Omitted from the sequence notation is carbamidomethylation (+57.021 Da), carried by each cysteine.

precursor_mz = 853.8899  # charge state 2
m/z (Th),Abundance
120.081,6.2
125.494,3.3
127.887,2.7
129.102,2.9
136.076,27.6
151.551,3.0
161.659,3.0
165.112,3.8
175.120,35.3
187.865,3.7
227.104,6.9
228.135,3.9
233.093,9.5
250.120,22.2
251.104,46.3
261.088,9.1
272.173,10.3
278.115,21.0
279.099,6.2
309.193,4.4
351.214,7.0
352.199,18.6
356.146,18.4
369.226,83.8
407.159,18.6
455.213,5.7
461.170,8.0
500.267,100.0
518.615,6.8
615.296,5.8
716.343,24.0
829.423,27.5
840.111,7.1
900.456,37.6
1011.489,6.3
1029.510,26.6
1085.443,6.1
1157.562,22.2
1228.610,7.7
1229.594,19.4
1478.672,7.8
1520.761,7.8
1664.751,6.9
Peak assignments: Imm-Y = 136.076, y1 = 175.120, a2 = 250.120, b2-NH3 = 261.088, y2 = 272.173, b2 = 278.115, y3-H2O = 351.214, y3-NH3 = 352.199, y3 = 369.226, b3 = 407.159, b4-NH3 = 461.170, y4 = 500.267, y5 = 615.296, y6 = 716.343, y7 = 829.423, y9-H2O = 1011.489, y9 = 1029.510, y11 = 1229.594
ID: NYEAAQ[Deamidated]EALTDMPPR
Probability correct: 0.80
Next best: NYEAAQEALTDMPPR at M+1 (0.15); N[Deamidated]YEAAQEALTDMPPR (0.05)
Source protein: Intraflagellar transport protein 70B (IFT70B, Q8N4P2)
Observed mass: 1705.765 Da

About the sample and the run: The sample originates from Homo sapiens. Digestion enzyme: trypsin. Ions fragmented via HCD.